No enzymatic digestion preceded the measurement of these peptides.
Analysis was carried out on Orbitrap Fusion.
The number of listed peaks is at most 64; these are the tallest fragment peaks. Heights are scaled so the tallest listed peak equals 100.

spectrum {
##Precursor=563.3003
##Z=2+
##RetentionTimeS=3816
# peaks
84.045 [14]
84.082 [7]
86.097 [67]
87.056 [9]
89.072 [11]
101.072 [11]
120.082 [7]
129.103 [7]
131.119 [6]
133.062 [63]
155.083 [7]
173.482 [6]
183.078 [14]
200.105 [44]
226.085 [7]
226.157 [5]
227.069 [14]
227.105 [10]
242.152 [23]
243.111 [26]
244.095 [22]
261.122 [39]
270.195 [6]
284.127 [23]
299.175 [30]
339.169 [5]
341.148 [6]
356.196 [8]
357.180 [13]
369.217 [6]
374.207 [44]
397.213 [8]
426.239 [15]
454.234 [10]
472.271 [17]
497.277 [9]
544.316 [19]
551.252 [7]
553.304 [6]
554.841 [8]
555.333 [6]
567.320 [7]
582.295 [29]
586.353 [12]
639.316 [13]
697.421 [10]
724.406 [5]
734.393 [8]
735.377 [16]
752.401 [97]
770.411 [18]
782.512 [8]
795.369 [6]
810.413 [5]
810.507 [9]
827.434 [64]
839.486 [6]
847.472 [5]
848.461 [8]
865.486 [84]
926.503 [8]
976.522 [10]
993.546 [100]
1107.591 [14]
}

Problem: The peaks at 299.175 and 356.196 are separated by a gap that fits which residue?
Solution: A difference of 57.021 is observed; it matches glycine (G), residue mass 57.021.

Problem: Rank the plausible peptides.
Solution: AQVGPEGILQN
Match probability: 99%

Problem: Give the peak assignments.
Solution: 84.045 (E-H2O immonium), 86.097 (L/I immonium), 87.056 (N immonium), 101.072 (Q immonium), 133.062 (y_1), 155.083 (internal GP), 183.078 (b_2-NH3), 200.105 (b_2), 227.105 (internal PE), 242.152 (internal LQ), 243.111 (y_2-H2O), 244.095 (y_2-NH3), 261.122 (y_2), 284.127 (internal GPE), 299.175 (b_3), 339.169 (b_4-NH3), 341.148 (internal GPEG), 356.196 (b_4), 357.180 (y_3-NH3), 374.207 (y_3), 397.213 (internal PEGI), 544.316 (y_5), 582.295 (b_6), 639.316 (b_7), 724.406 (a_8), 734.393 (b_8-H2O), 735.377 (b_8-NH3), 752.401 (b_8), 770.411 (y_7), 810.413 (y_8-NH3), 827.434 (y_8), 847.472 (b_9-H2O), 848.461 (b_9-NH3), 865.486 (b_9), 926.503 (y_9), 976.522 (b_10-NH3), 993.546 (b_10)

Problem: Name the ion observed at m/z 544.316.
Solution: Peak m/z 544.316 -> y_5: the last 5 residues (GILQN), charge 1+.